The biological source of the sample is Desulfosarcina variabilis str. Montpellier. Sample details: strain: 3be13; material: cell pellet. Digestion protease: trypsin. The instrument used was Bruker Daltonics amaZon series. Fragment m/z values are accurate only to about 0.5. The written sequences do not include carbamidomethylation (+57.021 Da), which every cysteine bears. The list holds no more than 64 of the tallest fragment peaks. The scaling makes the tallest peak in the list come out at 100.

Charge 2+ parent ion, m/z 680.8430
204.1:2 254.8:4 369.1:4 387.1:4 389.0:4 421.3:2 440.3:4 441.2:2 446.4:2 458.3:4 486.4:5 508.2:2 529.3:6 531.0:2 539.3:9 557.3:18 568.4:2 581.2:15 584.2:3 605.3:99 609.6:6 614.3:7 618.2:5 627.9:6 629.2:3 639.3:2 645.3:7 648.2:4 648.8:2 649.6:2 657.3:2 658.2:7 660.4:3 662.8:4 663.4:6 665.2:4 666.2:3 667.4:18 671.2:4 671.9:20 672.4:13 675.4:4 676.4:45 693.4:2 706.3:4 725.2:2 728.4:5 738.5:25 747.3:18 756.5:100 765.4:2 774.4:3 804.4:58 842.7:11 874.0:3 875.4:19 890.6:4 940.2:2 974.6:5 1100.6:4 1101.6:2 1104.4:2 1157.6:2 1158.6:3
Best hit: VTWVAGAAPSGCGK
Probability: 0.99
PTMs: only the fixed ones
Formula: C59H93N17O18S
Error: +8.0 ppm
Explained intensity: 76%
Bonds covered: 10 of 13
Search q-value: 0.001
Ion assignments: y2 204.1, b3 387.1, y4 421.3, a4 458.3, b4 486.4, y5 508.2, a5 529.3, b5-18 539.3, b5 557.3, y12^2+ 581.2, y6 605.3, b6 614.3, b7-18 667.4, precursor-18^2+ 671.9, y7 676.4, a8 728.4, b8-18 738.5, y8 747.3, b8 756.5, y9 804.4, y10 875.4, y11 974.6, b12 1157.6